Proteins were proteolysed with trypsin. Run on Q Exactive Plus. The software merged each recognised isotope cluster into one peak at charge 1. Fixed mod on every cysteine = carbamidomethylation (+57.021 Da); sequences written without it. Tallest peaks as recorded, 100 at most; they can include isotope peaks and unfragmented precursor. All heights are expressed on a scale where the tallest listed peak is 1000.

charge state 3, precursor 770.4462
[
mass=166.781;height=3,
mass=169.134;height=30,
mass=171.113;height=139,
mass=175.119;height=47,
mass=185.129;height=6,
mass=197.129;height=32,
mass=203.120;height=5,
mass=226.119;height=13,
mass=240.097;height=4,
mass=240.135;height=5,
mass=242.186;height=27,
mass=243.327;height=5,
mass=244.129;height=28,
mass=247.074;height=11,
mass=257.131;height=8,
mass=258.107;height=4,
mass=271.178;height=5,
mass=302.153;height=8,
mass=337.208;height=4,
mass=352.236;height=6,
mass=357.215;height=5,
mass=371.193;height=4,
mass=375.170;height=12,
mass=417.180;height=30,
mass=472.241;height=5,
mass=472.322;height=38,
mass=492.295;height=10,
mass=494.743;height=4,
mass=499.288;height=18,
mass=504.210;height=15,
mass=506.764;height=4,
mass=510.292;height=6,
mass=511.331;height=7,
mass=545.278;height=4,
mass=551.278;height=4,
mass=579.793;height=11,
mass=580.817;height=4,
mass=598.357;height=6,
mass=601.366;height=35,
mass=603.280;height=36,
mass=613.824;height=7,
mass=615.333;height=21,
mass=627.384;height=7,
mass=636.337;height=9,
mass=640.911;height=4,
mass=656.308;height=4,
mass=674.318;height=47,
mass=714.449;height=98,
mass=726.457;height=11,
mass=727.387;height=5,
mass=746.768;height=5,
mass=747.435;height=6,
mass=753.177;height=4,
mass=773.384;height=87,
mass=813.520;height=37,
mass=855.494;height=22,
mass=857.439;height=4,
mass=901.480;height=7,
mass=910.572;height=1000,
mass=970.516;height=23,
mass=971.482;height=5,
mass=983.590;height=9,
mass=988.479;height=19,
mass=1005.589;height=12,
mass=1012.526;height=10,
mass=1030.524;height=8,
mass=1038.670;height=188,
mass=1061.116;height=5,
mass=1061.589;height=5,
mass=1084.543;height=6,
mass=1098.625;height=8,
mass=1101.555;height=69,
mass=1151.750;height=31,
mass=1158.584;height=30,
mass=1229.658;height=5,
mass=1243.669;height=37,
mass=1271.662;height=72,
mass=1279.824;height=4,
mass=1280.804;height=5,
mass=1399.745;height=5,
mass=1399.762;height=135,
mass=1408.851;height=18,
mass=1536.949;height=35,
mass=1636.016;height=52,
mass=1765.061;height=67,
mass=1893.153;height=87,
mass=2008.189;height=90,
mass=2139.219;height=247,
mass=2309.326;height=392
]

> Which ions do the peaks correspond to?
y1 (175.119), y4 (472.322), y5 (601.366), y6 (714.449), y7 (813.520), y8 (910.572), y9 (1038.670), y10 (1151.750), y12 (1408.851), y13 (1536.949), y14 (1636.016), y15 (1765.061), y16 (1893.153), y17 (2008.189), y18 (2139.219), y19^3 (746.768), b2 (171.113), b3 (302.153), b4 (417.180), b5 (545.278), b6 (674.318), b7 (773.384), b8 (901.480), b9 (1030.524), b10 (1158.584), b10^2 (579.793), b11 (1271.662), b11^2 (636.337), b12 (1399.762), y2-NH3 (271.178), y18-H2O^2 (1061.116), b6-H2O (656.308), b9-H2O^2 (506.764), a11 (1243.669), precursor (2309.326), int. PV-CO (169.134), int. AI (185.129), int. PV (197.129), int. EQ-H2O (240.097), int. IK (242.186), int. DK (244.129), int. MD (247.074), int. EQ (258.107), int. KEV (357.215), int. EQI (371.193), int. MDK (375.170), int. DKEV (472.241), int. KEQI (499.288), int. MDKE (504.210), int. PVLEA (510.292)

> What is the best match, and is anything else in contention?
1. AVMDKEVKEQIKPVLEAILR - 0.99